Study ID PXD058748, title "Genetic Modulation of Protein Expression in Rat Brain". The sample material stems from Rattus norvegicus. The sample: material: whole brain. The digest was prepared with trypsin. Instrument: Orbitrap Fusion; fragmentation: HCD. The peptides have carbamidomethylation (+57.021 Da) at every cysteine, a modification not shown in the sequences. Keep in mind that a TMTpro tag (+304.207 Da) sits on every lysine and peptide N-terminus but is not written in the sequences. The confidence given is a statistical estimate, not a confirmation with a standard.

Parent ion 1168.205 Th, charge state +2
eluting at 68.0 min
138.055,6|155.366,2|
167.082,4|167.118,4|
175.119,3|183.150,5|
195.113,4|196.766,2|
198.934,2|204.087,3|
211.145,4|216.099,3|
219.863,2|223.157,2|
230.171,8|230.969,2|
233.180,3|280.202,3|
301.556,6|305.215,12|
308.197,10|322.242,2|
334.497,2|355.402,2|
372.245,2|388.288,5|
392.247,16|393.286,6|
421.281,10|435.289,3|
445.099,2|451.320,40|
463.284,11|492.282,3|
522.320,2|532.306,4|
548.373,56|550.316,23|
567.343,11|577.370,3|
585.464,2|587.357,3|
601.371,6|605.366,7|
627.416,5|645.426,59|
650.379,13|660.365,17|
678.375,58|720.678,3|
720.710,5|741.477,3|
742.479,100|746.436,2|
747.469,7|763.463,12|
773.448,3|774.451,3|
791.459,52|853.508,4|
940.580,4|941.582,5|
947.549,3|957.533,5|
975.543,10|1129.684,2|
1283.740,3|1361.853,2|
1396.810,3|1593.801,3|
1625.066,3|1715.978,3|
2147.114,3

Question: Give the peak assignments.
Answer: PP-CO internal (167.12) | LP-CO internal (183.15) | PP internal (195.11) | LP internal (211.15) | SQ internal (216.10) | whole tag (305.22) | PPL internal (308.20) | b1 (392.25) | PPLL internal (421.28) | a2 (435.29) | y1 (451.32) | b2 (463.28) | PSPPL internal (492.28) | a3 (522.32) | b3-H2O (532.31) | y2 (548.37) | b3 (550.32) | PSPPLL internal (605.37) | y3-H2O (627.42) | y3 (645.43) | a4 (650.38) | b4-H2O (660.37) | b4 (678.38) | y4 (742.48) | a5 (763.46) | b5-H2O (773.45) | b5 (791.46) | y6 (940.58) | y6 13C (941.58) | a7 (947.55) | b7-H2O (957.53) | b7 (975.54)

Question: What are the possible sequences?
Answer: SASQLPSPPLLPTPPPK
Confidence in the match: 90%

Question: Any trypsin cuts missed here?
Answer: Count: 0.

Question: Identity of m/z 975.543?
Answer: That's b7 at m/z 975.543, in other words the first 7 residues (SASQLPS), charge 1+.